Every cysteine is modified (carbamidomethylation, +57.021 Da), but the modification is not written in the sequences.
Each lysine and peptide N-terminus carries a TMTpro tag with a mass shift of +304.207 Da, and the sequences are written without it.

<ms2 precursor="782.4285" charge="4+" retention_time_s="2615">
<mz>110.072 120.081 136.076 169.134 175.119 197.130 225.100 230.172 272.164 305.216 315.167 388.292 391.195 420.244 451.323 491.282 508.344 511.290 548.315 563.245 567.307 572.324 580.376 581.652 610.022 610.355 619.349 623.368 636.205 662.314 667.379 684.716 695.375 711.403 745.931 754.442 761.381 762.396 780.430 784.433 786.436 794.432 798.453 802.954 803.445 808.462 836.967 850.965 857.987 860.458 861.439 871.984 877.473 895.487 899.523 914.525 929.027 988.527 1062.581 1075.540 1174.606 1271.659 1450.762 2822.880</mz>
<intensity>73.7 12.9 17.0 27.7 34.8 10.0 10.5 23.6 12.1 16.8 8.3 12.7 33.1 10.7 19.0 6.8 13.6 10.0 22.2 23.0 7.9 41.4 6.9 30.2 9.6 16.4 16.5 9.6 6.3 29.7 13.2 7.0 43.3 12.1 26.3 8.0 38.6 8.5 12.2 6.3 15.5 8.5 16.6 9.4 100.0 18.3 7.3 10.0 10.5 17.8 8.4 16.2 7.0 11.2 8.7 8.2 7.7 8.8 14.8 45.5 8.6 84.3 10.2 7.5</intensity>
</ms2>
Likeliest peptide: DAGFLSYKDHLPVSQVVVGDTDR
Probability: 99%
Formula: C127[13C]14H222N32[15N]4O43; Monoisotopic mass: 3125.6643 Da; Precursor mass error: +6.6 ppm; Protein's organism: Mus musculus; Neutral mass: 3125.685 Da
Marked peaks:
b(9)²⁺: 803.45
y(12): 1271.66
H immonium: 110.07
y(10): 1075.54
b(4): 695.38
y(7): 761.38
y(1): 175.12
y(3): 391.20
b(10)³⁺: 581.65
y(6): 662.31
internal-PV-CO: 169.13
b(8)²⁺: 745.93
y(5): 563.25
b(5): 808.46
y(8): 860.46
Y immonium: 136.08
whole tag: 305.22
b(11)³⁺: 619.35
internal-PVSQVV: 610.36
b(10)²⁺: 871.98
a(4): 667.38
F immonium: 120.08
internal-YKD: 711.40
b(6): 895.49
b(1): 420.24
internal-PV: 197.13
internal-PVSQV: 511.29
y(11): 1174.61
b(9)-H2O²⁺: 794.43
internal-VSQ: 315.17
b(6)-H2O: 877.47
b(13)³⁺: 684.72
b(2): 491.28

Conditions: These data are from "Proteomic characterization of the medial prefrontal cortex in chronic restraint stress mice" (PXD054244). Taxon: Mus musculus. Conditions of this sample: material: medial prefrontal cortex. Digestion: trypsin. Mass spectrometer: Orbitrap Fusion Lumos.